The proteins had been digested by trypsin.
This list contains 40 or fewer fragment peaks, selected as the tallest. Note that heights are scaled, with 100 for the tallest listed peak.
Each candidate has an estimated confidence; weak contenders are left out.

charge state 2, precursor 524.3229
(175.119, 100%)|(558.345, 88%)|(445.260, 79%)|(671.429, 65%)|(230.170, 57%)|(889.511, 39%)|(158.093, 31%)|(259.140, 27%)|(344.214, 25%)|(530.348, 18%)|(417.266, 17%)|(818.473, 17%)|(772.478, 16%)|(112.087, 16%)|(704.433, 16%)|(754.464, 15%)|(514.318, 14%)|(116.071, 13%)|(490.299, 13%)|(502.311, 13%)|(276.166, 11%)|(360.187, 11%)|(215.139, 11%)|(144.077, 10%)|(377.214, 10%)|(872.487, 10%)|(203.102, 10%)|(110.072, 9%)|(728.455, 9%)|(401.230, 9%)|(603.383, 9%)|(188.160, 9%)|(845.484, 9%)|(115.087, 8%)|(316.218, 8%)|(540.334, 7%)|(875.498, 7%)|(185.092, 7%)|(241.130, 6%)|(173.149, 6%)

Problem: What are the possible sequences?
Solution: [TMT6plex]-NTILTTR (99%)

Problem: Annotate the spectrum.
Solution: Imm-R-NH3 at 112.087 | y1-NH3 at 158.093 | y1 at 175.119 | TT-H2O internal at 185.092 | TT internal at 203.102 | TI internal at 215.139 | whole tag at 230.170 | y2-NH3 at 259.140 | y2 at 276.166 | a1 at 316.218 | b1 at 344.214 | y3-NH3 at 360.187 | y3 at 377.214 | a2 at 417.266 | b2 at 445.260 | y4 at 490.299 | a3 at 530.348 | b3-H2O at 540.334 | b3 at 558.345 | y5 at 603.383 | b4 at 671.429 | y6 at 704.433 | b5-H2O at 754.464 | b5 at 772.478

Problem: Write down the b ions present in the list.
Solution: b1, b2, b3, b4 and b5.

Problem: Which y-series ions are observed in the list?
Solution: y1, y2, y3, y4, y5 and y6.